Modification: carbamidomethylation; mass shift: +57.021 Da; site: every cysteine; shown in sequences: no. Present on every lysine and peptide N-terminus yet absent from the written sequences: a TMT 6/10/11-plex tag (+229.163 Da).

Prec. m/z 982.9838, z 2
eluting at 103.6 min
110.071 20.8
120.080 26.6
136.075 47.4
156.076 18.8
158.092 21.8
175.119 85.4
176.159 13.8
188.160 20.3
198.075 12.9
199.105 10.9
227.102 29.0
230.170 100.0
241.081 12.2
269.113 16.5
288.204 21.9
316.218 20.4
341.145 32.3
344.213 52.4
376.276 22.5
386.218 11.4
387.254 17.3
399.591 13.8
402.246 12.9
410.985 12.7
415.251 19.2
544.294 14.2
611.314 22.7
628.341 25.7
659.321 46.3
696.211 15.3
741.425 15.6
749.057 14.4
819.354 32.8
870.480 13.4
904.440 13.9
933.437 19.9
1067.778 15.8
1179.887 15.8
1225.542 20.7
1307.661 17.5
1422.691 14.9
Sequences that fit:
1. NAEDCLYELPENIR - confident
Modified residues: only the fixed ones | Calculated monoisotopic mass: 1963.9512 Da | Mass error: +0.9 ppm | Bond coverage: 10 of 13 | Protein's organism: Homo sapiens | Neutral mass: 1963.953 Da | Order taken from the database: L6-E8, P10-E11
Assignments:
- 136.075: immonium Y
- 158.092: y1-NH3
- 175.119: y1
- 227.102: int PE
- 230.170: whole tag
- 288.204: y2
- 316.218: a1
- 341.145: int PEN
- 344.213: b1
- 387.254: a2
- 402.246: y3
- 415.251: b2
- 544.294: b3
- 611.314: y5-NH3
- 628.341: y5
- 659.321: b4
- 741.425: y6
- 819.354: b5

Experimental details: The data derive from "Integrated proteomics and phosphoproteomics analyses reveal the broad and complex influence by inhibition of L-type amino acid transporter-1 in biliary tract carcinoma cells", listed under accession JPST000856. The sample comes from Homo sapiens. Conditions of this sample: strain: KKU-100; material: biliary tract cancer cells; extract: whole proteome. For digestion, trypsin was used. Which instrument? Q Exactive.